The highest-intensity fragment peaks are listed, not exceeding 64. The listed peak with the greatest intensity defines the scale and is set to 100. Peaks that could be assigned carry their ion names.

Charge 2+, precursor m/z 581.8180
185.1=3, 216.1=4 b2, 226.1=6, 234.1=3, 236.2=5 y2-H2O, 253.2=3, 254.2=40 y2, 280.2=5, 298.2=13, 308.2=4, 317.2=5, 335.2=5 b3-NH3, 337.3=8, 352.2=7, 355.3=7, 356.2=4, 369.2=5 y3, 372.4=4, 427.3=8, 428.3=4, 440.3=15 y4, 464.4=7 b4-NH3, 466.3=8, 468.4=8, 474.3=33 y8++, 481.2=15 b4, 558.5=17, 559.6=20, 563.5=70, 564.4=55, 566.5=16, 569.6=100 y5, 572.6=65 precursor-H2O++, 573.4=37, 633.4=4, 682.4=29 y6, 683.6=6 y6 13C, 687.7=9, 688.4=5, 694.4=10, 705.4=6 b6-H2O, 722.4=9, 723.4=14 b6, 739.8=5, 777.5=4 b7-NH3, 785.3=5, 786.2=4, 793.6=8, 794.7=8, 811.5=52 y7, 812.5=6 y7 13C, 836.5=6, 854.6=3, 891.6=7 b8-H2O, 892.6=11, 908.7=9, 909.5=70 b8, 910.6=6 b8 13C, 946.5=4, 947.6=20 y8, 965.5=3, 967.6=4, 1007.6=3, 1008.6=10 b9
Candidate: TNK[Label:13C(6)15N(2)]EIEADVK[Label:13C(6)15N(2)] (prob. 99%)
Modified residues: a heavy SILAC label on K3 and a heavy SILAC label on K10 | Formula: C36[13C]12H83N9[15N]4O19 | Calculated mass: 1161.6212 Da | Matched intensity: 55% | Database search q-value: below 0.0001 | Species: Staphylococcus aureus | Residues the ladder does not order: T1-N2

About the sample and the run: The sample under study is from Staphylococcus aureus subsp. aureus str. Newman. Proteolysis was carried out with trypsin. Low-resolution MS/MS; allow 0.5 m/z on fragment masses.